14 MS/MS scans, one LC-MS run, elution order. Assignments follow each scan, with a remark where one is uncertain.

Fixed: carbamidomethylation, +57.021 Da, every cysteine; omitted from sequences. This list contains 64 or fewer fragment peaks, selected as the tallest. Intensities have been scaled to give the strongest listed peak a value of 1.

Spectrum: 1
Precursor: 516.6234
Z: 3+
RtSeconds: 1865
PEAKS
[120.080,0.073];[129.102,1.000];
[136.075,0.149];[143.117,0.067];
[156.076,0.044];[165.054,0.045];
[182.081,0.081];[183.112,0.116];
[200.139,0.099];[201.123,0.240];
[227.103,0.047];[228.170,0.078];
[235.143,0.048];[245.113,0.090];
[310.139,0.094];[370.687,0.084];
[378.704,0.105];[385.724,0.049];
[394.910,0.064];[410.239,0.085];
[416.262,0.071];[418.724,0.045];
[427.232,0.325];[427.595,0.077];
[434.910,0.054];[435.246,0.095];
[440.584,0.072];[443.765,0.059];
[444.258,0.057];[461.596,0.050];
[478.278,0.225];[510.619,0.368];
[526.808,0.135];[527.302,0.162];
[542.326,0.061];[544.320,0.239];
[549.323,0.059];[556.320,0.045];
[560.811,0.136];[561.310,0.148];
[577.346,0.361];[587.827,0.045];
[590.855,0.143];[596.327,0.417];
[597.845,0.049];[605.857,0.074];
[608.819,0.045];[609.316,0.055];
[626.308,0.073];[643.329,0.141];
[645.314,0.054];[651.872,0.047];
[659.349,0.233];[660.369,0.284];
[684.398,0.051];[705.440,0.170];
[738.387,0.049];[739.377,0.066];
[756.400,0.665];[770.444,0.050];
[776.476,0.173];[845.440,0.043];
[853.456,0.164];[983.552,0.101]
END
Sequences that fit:
#1 EVKASEQAKVVRGF: 0.99
Chemical formula: C68H114N20O21 | Monoisotopic mass: 1546.8467 Da | From protein: SH3 domain-binding protein 4 (SH3BP4, Q9P0V3) | Location: 549-562 | Measured neutral mass: 1546.848 Da
Peak identities: 478.278 = y4+ | 577.346 = y5+ +V | 705.440 = y6+ +K | 776.476 = y7+ +A | 560.811 = y10++ +SEQ | 596.327 = y11++ +A | 660.369 = y12++ +K | 440.584 = y12+++ | 444.258 = y8-NH3++ | 410.239 = b4-H2O+ | 626.308 = b6-H2O+ | 201.123 = a2+ | 510.619 = precursor-H2O+++ | 120.080 = imm(F) | 561.310 = y10++ iso1

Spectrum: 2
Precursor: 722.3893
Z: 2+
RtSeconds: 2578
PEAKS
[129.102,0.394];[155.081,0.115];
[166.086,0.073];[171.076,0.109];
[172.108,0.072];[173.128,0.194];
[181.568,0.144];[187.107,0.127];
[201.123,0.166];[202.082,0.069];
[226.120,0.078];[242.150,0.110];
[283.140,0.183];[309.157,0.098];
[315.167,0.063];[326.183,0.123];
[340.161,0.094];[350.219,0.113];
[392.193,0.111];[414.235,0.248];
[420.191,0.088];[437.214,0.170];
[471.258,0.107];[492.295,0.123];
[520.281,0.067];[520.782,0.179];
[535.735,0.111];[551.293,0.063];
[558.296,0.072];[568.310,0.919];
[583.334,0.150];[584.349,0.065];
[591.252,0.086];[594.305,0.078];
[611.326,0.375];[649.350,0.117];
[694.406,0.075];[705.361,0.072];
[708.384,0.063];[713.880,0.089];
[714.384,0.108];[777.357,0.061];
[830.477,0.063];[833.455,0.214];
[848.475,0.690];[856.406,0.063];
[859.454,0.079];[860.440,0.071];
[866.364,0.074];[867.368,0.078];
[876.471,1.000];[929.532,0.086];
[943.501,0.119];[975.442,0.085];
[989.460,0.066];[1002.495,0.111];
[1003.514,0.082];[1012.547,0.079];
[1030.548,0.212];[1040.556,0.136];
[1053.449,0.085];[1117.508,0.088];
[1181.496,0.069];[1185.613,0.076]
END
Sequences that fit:
#1 QSRPAAPPAPGPGQL: 0.90
Chemical formula: C63H102N20O19 | Monoisotopic mass: 1442.7630 Da | From protein: Synaptic vesicle membrane protein VAT-1 homolog (VAT1, Q99536) | Location: 65-79 | Measured neutral mass: 1442.764 Da
Peak identities: 414.235 = y4+ | 471.258 = y5+ +G | 568.310 = y6+ +P | 833.455 = y9+ +PPA | 611.326 = b6+ | 708.384 = b7+ +P | 876.471 = b9+ +PA | 1030.548 = b11+ +PG | 242.150 = y2-H2O+ | 649.350 = y14-H2O++ | 594.305 = b6-NH3+ | 583.334 = a6+ | 848.475 = a9+ | 713.880 = precursor-NH3++ | 226.120 = internal APG | 283.140 = internal PGQ | 309.157 = internal PGPG | 340.161 = internal GPGQ | 437.214 = internal PGPGQ | 714.384 = precursor-NH3++ iso1

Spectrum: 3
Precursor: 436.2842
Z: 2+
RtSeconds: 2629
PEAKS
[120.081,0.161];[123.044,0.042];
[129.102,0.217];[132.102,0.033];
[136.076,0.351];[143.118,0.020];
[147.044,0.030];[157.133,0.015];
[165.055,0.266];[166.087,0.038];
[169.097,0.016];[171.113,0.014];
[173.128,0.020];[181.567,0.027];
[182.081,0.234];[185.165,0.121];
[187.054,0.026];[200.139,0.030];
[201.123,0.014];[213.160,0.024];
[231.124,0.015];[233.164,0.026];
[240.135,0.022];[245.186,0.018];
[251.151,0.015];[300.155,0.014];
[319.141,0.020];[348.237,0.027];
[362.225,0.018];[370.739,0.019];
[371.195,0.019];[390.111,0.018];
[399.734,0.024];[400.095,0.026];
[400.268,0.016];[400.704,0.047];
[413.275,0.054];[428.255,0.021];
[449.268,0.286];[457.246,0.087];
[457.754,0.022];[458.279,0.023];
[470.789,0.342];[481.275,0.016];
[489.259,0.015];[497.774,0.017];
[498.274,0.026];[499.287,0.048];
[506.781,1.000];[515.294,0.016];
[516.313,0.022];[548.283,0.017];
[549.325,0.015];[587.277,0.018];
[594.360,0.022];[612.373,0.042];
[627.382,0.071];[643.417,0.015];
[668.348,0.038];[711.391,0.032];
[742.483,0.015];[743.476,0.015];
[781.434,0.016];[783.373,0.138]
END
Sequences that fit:
#1 KEIQKLI: 0.35
#2 KGLEAKLL: 0.20
#3 other: 0.45
More than one sequence is compatible with the scan.
Measured neutral mass: 870.554 Da
Peak identities, assuming the first: 132.102 = y1+ +I | 245.186 = y2+ +L | 743.476 = y6+ | 499.287 = b4+ | 627.382 = b5+ +K | 370.739 = b6++ +L | 240.135 = b2-H2O+ | 481.275 = b4-H2O+ | 362.225 = b6-NH3++

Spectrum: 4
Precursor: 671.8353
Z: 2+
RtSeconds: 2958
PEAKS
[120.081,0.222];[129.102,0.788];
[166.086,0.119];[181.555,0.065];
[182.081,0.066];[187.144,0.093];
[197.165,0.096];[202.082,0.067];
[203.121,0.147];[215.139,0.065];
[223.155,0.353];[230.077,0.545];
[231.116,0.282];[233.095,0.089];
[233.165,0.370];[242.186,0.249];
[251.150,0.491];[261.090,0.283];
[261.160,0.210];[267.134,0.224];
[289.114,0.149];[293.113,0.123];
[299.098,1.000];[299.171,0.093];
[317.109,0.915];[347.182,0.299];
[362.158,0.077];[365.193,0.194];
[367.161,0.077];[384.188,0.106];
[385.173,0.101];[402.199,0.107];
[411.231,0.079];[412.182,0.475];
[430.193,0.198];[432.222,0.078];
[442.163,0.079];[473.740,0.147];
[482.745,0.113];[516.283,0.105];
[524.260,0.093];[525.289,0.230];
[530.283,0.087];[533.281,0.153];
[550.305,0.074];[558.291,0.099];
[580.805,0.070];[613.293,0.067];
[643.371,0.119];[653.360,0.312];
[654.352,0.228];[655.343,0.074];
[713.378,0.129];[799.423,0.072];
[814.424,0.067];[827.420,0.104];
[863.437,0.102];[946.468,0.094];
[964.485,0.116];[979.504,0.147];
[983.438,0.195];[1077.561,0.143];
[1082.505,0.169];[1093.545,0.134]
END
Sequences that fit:
#1 FLVGSNNAETKY: 0.90
Chemical formula: C60H91N15O20 | Monoisotopic mass: 1341.6565 Da | From protein: Polyphosphoinositide phosphatase (FIG4, Q92562) | Location: 25-36 | Measured neutral mass: 1341.656 Da
Peak identities: 182.081 = y1+ +Y | 411.231 = y3+ +TK | 983.438 = y9+ | 1082.505 = y10+ +V | 261.160 = b2+ +FL | 233.165 = a2+ | 120.081 = imm(F)

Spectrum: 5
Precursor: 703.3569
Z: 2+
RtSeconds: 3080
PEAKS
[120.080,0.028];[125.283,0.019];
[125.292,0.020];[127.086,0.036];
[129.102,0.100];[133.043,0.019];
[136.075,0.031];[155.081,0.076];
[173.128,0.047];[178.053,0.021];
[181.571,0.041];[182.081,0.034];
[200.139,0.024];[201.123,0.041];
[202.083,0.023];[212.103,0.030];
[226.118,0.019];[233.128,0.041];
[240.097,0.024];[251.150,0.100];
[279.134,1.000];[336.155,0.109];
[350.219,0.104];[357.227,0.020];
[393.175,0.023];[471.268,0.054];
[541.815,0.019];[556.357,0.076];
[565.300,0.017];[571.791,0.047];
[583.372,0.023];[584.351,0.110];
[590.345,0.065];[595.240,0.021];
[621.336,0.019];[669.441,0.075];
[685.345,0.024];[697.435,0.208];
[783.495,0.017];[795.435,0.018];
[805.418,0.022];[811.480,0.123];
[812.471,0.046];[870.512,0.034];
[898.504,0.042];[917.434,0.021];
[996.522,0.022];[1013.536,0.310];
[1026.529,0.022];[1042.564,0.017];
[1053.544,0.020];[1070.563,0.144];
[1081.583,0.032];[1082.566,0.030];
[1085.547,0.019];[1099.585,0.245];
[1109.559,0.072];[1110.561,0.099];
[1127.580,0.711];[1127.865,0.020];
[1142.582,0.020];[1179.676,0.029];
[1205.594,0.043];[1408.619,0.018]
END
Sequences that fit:
#1 TVRNIINSDGGPY: 0.99
Chemical formula: C60H96N18O21 | Monoisotopic mass: 1404.6997 Da | From protein: Neural cell adhesion molecule 2 (NCAM2, O15394) | Location: 267-279 | Measured neutral mass: 1404.699 Da
Peak identities: 182.081 = y1+ +Y | 279.134 = y2+ +P | 336.155 = y3+ +G | 393.175 = y4+ +G | 595.240 = y6+ +SD | 1205.594 = y11+ | 201.123 = b2+ +TV | 357.227 = b3+ +R | 471.268 = b4+ +N | 584.351 = b5+ +I | 697.435 = b6+ +I | 811.480 = b7+ +N | 898.504 = b8+ +S | 1013.536 = b9+ +D | 1070.563 = b10+ +G | 1127.580 = b11+ +G | 917.434 = y9-H2O+ | 1109.559 = b11-H2O+ | 1110.561 = b11-NH3+ | 173.128 = a2+ | 556.357 = a5+ | 669.441 = a6+ | 870.512 = a8+ | 1042.564 = a10+ | 1099.585 = a11+ | 127.086 = internal GP-CO | 155.081 = internal GP | 202.083 = internal NS | 212.103 = internal GGP | 136.075 = imm(Y)

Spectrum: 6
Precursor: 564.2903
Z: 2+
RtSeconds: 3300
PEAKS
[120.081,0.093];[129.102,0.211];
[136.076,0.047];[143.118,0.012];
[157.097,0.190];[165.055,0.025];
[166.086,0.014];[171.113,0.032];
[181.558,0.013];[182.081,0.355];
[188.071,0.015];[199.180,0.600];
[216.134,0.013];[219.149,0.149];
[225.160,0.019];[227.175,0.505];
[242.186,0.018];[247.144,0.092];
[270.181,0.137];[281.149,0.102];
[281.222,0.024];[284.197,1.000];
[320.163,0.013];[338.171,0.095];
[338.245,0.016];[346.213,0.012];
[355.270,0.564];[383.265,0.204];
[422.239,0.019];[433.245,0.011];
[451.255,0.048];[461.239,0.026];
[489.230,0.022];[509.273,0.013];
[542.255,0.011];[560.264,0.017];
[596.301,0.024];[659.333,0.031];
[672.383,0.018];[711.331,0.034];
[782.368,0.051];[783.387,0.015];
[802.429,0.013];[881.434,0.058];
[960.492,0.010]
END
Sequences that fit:
#1 FVVADSSKAGF: 0.90
Chemical formula: C52H78N12O16 | Monoisotopic mass: 1126.5659 Da | From protein: Leucine-rich glioma-inactivated protein 1 (LGI1, O95970) | Location: 346-356 | Measured neutral mass: 1126.566 Da
Peak identities: 166.086 = y1+ +F | 422.239 = y4+ +KAG | 509.273 = y5+ +S | 596.301 = y6+ +S | 711.331 = y7+ +D | 782.368 = y8+ +A | 881.434 = y9+ +V | 247.144 = b2+ +FV | 346.213 = b3+ +V | 219.149 = a2+ | 120.081 = imm(F)

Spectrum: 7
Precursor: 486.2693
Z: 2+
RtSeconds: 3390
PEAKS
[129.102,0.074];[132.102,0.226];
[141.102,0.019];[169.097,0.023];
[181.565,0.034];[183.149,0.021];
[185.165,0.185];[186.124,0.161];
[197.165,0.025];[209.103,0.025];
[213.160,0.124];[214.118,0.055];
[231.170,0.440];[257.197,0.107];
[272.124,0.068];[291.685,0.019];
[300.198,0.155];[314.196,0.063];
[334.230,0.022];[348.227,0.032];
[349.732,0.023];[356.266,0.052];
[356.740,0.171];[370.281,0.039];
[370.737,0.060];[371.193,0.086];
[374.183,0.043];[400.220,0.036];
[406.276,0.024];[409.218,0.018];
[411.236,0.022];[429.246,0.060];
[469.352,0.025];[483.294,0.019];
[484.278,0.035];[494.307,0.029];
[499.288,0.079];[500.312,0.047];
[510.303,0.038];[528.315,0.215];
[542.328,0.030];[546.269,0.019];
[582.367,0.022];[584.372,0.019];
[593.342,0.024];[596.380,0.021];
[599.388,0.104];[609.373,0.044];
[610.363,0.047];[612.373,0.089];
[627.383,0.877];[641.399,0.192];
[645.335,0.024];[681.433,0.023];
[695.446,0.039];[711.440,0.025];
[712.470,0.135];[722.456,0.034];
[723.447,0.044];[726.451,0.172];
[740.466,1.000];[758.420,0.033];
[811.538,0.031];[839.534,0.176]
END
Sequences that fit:
#1 NVIVTAHAF: 0.90
Chemical formula: C45H70N12O12 | Monoisotopic mass: 970.5236 Da | From protein: Cytochrome c oxidase subunit 1 (MT-CO1, P00395) | Location: 55-63 | Measured neutral mass: 970.524 Da
Peak identities: 374.183 = y3+ +HAF | 546.269 = y5+ +TA | 645.335 = y6+ +V | 758.420 = y7+ +I | 429.246 = y8++ +V | 214.118 = b2+ +NV | 186.124 = a2+

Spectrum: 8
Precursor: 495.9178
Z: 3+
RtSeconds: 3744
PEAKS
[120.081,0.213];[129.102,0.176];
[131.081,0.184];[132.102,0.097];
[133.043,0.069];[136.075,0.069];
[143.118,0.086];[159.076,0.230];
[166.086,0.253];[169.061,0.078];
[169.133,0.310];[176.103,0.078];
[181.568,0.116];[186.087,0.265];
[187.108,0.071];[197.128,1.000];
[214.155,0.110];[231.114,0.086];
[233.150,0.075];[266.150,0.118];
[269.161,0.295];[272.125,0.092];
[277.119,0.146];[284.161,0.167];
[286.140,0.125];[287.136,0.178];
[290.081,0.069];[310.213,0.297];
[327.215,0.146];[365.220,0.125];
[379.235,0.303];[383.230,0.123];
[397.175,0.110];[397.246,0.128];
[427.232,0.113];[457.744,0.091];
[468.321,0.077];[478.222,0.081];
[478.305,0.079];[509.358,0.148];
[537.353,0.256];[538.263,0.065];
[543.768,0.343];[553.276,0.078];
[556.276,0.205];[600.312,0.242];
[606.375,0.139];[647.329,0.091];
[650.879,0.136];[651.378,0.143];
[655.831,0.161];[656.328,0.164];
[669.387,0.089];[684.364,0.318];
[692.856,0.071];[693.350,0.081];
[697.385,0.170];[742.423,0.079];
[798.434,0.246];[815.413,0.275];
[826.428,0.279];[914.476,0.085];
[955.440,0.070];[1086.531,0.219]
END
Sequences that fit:
#1 TGQLGDVMKESAHL: 0.99
Chemical formula: C62H104N18O22S | Monoisotopic mass: 1484.7293 Da | From protein: Lon protease homolog 2, peroxisomal (LONP2, Q86WA8) | Location: 686-699 | Measured neutral mass: 1484.732 Da
Peak identities: 132.102 = y1+ +L | 269.161 = y2+ +H | 427.232 = y4+ +SA | 556.276 = y5+ +E | 684.364 = y6+ +K | 815.413 = y7+ +M | 914.476 = y8+ +V | 457.744 = y8++ | 1086.531 = y10+ +GD | 543.768 = y10++ | 600.312 = y11++ +L | 692.856 = y13++ +GQ | 159.076 = b2+ +TG | 287.136 = b3+ +Q | 538.263 = y5-H2O+ | 655.831 = y12-NH3++ | 131.081 = a2+ | 272.125 = internal GDV | 286.140 = internal LGD | 656.328 = y12-NH3++ iso1

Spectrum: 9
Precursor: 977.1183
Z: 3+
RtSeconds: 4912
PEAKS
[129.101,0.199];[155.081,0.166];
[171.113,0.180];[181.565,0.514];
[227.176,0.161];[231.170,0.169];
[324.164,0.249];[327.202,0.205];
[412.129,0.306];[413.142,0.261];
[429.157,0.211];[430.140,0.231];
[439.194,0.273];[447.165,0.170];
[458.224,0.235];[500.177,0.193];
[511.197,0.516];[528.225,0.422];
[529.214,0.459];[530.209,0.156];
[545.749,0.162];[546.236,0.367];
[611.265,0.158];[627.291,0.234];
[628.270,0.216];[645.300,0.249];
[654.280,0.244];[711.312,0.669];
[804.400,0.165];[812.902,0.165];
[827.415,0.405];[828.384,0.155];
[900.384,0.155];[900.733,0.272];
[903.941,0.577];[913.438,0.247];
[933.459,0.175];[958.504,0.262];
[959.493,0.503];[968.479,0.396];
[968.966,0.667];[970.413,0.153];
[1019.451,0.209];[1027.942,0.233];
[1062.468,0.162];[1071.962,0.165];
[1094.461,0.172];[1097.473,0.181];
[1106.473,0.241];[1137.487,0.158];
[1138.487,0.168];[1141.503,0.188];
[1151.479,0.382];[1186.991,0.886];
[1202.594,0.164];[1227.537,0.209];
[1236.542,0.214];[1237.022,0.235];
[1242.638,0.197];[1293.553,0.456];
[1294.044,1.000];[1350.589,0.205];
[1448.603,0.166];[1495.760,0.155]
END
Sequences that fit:
#1 SVHDSQGPPNANEDYREASSCAVNLVL: 0.99
Chemical formula: C121H189N37O46S | Monoisotopic mass: 2928.3308 Da | From protein: STE20/SPS1-related proline-alanine-rich protein kinase (STK39, Q9UEW8) | Location: 430-456 | Measured neutral mass: 2928.333 Da
Peak identities: 231.170 = y2+ +VL | 324.164 = b3+ +SVH | 439.194 = b4+ +D | 654.280 = b6+ +SQ | 711.312 = b7+ +G | 1019.451 = b10+ +PPN | 545.749 = b11++ +A | 1448.603 = b14+ +NED | 1027.942 = b19++ | 1151.479 = b21++ +SC | 1186.991 = b22++ +A | 1236.542 = b23++ +V | 1293.553 = b24++ +N | 1062.468 = b20-H2O++ | 1227.537 = b23-H2O++ | 327.202 = internal VNL | 1294.044 = b24++ iso1

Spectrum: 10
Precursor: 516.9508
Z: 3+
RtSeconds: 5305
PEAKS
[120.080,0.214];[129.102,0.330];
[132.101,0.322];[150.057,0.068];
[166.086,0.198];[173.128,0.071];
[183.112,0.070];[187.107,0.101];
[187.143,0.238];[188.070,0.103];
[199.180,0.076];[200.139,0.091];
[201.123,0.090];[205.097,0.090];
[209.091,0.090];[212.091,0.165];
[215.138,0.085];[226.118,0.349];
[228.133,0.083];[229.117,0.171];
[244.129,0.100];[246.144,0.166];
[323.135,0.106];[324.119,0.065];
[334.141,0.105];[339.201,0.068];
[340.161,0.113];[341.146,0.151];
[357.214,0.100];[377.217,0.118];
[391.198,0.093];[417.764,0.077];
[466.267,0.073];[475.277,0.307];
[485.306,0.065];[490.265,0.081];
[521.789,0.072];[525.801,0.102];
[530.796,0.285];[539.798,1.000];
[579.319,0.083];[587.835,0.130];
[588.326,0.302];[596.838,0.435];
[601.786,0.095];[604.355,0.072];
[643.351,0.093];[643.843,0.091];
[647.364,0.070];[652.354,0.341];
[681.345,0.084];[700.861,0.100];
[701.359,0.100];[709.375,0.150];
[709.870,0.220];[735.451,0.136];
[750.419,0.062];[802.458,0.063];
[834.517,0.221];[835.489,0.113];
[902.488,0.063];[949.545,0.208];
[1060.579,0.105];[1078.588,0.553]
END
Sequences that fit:
#1 DKLKHLVDEPQNL: 0.99
Chemical formula: C68H113N19O22 | Monoisotopic mass: 1547.8308 Da | From protein: Albumin (ALB, P02769) | Location: 398-410 | Measured neutral mass: 1547.831 Da
Peak identities: 132.101 = y1+ +L | 246.144 = y2+ +N | 244.129 = b2+ +DK | 357.214 = b3+ +L | 485.306 = b4+ +K | 735.451 = b6+ +HL | 834.517 = b7+ +V | 417.764 = b7++ | 949.545 = b8+ +D | 475.277 = b8++ | 1078.588 = b9+ +E | 539.798 = b9++ | 588.326 = b10++ +P | 652.354 = b11++ +Q | 709.375 = b12++ +N | 228.133 = y2-H2O+ | 229.117 = y2-NH3+ | 226.118 = b2-H2O+ | 339.201 = b3-H2O+ | 604.355 = b5-H2O+ | 466.267 = b8-H2O++ | 1060.579 = b9-H2O+ | 530.796 = b9-H2O++ | 579.319 = b10-H2O++ | 643.351 = b11-H2O++ | 643.843 = b11-NH3++ | 700.861 = b12-NH3++ | 340.161 = internal PQN | 701.359 = b12-NH3++ iso1 | 709.870 = b12++ iso1

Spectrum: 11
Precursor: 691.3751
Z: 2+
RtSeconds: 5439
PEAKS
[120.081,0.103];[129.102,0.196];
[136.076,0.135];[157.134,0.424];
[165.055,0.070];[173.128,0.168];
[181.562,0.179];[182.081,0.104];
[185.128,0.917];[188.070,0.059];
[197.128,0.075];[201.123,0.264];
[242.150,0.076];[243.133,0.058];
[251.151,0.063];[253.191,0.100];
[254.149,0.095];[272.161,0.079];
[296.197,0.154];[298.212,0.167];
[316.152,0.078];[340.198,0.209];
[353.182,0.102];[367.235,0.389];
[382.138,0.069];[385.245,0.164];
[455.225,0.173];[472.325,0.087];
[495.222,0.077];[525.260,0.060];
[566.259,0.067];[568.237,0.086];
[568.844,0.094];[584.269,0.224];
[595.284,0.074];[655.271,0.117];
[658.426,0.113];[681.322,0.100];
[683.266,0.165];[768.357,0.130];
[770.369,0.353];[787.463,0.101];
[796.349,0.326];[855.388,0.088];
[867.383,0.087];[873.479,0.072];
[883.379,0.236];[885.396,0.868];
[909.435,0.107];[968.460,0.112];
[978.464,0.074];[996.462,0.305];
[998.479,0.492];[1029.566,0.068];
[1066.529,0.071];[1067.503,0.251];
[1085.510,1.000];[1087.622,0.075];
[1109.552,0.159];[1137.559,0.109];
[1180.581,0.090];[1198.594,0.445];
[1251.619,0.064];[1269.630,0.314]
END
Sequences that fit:
#1 [Gln->pyro-Glu]-QLQNQESVRALL: 0.90
Chemical formula: C59H100N18O20 | Monoisotopic mass: 1380.7361 Da | From protein: SRC kinase signaling inhibitor 1 (SRCIN1, Q9C0H9) | Location: 675-686 | Measured neutral mass: 1380.736 Da
Peak identities: 472.325 = y4+ | 658.426 = y6+ +SV | 787.463 = y7+ +E | 1029.566 = y9+ +NQ | 353.182 = b3+ +[Gln->pyro-Glu]-QLQ | 595.284 = b5+ +NQ | 1066.529 = b9+ | 1137.559 = b10+ +A | 298.212 = y3-H2O+ | 525.260 = b9-NH3++ | 197.128 = a2+

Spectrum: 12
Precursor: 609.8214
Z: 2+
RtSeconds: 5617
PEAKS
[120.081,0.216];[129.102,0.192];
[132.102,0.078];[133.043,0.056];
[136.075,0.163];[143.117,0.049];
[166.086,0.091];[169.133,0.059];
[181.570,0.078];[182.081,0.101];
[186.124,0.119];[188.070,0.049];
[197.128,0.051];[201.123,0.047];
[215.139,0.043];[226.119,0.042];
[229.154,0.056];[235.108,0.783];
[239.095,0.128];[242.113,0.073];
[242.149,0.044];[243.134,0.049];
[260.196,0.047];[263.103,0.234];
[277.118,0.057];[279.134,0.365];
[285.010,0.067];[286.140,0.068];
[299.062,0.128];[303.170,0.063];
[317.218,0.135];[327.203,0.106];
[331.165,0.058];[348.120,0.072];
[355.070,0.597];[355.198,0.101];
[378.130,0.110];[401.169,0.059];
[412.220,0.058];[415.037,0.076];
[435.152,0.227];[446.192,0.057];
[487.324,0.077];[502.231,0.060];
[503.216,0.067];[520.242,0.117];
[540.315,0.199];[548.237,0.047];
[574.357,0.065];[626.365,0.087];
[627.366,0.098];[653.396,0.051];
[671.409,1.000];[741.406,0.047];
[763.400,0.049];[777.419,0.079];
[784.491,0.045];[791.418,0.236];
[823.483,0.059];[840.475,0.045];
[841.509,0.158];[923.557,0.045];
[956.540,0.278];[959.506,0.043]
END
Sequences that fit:
#1 DFDGLPSGIGKL: 0.99
Chemical formula: C55H87N13O18 | Monoisotopic mass: 1217.6292 Da | From protein: Protein flightless-1 homolog (FLII, Q13045) | Location: 305-316 | Measured neutral mass: 1217.628 Da
Peak identities: 132.102 = y1+ +L | 260.196 = y2+ +K | 317.218 = y3+ +G | 487.324 = y5+ +GI | 574.357 = y6+ +S | 671.409 = y7+ +P | 784.491 = y8+ +L | 841.509 = y9+ +G | 956.540 = y10+ +D | 263.103 = b2+ +DF | 378.130 = b3+ +D | 435.152 = b4+ +G | 548.237 = b5+ +L | 653.396 = y7-H2O+ | 327.203 = y7-H2O++ | 235.108 = a2+ | 520.242 = a5+ | 186.124 = internal GK | 242.113 = internal PSG | 286.140 = internal DGL | 355.198 = internal GLPS | 412.220 = internal PSGIG | 540.315 = internal PSGIGK | 120.081 = imm(F)

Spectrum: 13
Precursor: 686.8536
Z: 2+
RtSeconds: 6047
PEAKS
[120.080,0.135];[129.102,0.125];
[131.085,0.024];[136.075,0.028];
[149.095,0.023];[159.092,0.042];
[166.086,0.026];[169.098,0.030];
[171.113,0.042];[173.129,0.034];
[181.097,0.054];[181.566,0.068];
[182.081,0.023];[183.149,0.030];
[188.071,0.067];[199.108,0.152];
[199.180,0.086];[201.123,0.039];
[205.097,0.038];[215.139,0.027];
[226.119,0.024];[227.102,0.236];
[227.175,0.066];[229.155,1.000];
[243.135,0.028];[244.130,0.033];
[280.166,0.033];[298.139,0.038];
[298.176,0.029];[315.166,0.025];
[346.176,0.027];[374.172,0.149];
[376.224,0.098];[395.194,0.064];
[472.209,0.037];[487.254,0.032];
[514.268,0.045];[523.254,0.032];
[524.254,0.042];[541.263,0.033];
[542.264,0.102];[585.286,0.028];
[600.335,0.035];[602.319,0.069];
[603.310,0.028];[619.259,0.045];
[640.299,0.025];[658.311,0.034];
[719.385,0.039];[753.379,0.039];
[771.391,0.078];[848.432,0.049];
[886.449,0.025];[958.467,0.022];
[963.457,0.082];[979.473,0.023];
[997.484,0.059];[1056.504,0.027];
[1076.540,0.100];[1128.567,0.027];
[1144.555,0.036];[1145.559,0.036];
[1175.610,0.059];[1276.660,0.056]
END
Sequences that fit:
#1 ILSDSSPAPEFPL: 0.90
Chemical formula: C63H97N13O21 | Monoisotopic mass: 1371.6922 Da | From protein: Carnitine O-palmitoyltransferase 2, mitochondrial (CPT2, P23786) | Location: 276-288 | Measured neutral mass: 1371.693 Da
Peak identities: 229.155 = y2+ +PL | 376.224 = y3+ +F | 602.319 = y5+ +PE | 227.175 = b2+ +IL | 771.391 = b8+ | 997.484 = b10+ +PE | 1144.555 = b11+ +F | 487.254 = y4-H2O+ | 585.286 = b6-H2O+ | 753.379 = b8-H2O+ | 979.473 = b10-H2O+ | 199.180 = a2+ | 169.098 = internal PA | 173.129 = internal LS-CO | 199.108 = internal PE-CO | 201.123 = internal LS | 227.102 = internal PE | 298.139 = internal APE | 374.172 = internal PEF | 395.194 = internal PAPE | 542.264 = internal PAPEF | 120.080 = imm(F) | 1145.559 = b11+ iso1

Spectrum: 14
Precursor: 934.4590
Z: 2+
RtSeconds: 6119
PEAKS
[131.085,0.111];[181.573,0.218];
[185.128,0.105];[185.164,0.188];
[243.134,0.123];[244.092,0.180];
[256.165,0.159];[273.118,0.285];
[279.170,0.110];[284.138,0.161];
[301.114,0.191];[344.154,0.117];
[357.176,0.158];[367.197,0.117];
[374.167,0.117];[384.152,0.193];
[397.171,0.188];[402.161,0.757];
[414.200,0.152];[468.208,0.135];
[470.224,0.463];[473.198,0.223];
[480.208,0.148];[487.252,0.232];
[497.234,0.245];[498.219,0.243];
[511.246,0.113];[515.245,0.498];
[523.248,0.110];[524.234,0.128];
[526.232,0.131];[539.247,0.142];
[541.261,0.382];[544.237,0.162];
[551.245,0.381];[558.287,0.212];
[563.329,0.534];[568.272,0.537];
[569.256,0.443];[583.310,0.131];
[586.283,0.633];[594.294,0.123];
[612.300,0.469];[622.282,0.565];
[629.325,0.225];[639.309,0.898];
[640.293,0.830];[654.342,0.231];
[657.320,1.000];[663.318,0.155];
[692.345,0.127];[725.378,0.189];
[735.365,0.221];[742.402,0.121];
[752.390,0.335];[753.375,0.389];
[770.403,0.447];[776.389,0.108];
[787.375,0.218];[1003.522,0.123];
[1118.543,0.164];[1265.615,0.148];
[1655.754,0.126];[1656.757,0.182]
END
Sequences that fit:
#1 LVSSSEFDQVLMEDRL: 0.90
Chemical formula: C80H130N20O29S | Monoisotopic mass: 1866.9033 Da | From protein: Guanine nucleotide-binding protein subunit alpha-13 (GNA13, Q14344) | Location: 246-261 | Measured neutral mass: 1866.903 Da
Peak identities: 663.318 = y5+ | 776.389 = y6+ +L | 1003.522 = y8+ +QV | 1118.543 = y9+ +D | 1265.615 = y10+ +F | 1655.754 = y14+ | 515.245 = y4-NH3+ | 185.164 = a2+ | 1656.757 = y14+ iso1

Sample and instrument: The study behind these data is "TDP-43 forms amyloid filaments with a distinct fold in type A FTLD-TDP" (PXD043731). The sample analysed here came from Homo sapiens. The study determines cryo-EM structures of assembled TDP-43 filaments from prefrontal cortex of individuals with type A FTLD-TDP. Mass spectrometry of the sarkosyl-insoluble, pronase-treated filament fraction was used to identify post-translational modifications of assembled TDP-43. The two runs are STAGE-tip fractions of chymotryptic digests; there is no control group. The proteins were cleaved with chymotrypsin. Fragmentation: HCD; instrument: Orbitrap Eclipse.